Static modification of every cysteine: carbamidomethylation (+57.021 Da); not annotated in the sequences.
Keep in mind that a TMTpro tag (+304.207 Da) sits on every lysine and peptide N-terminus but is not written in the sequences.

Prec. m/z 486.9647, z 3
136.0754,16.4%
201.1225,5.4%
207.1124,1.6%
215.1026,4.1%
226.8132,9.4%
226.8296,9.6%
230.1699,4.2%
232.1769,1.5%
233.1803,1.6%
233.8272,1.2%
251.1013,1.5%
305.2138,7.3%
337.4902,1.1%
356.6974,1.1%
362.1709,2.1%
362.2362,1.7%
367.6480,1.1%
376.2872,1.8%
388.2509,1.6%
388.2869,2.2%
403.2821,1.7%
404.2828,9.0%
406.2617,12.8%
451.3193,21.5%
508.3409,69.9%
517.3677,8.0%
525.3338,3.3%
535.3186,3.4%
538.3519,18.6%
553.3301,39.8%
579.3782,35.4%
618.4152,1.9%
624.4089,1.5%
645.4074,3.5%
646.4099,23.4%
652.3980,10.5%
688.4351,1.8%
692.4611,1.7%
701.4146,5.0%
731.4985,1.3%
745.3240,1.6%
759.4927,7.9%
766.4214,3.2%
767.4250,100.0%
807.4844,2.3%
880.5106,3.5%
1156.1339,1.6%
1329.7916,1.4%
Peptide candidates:
1. TFVDIAGK: secure
PTMs: only the fixed ones
Molecular formula: C55[13C]14H113N11[15N]4O18
Calculated monoisotopic mass: 1457.8739 Da
Source protein: Putative Flp pilus-assembly TadG-like N-terminal domain-containing protein (Bd0148, Q6MRD9)
Observed mass: 1457.872 Da
Annotated peaks: b4 767.4250, y2 508.3409, b2 553.3301, y3 579.3782, y1 451.3193, b1 406.2617, b3 652.3980, whole tag 305.2138, int VD 215.1026, b5 880.5106, b2-H2O 535.3186, a2 525.3338, y5 807.4844, int FVD 362.1709, y4 692.4611, a3 624.4089

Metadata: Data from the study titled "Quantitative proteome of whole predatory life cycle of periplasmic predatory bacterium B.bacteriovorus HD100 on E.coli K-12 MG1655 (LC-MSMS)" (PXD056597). Organism(s): Bdellovibrio bacteriovorus HD100. Conditions of this sample: strain: HD100 and K-12 MG1655; material: cell pellet; genotype: wild type; medium: Ca/HEPES buffer. The digestion used trypsin. The spectra were recorded on Orbitrap Fusion Lumos.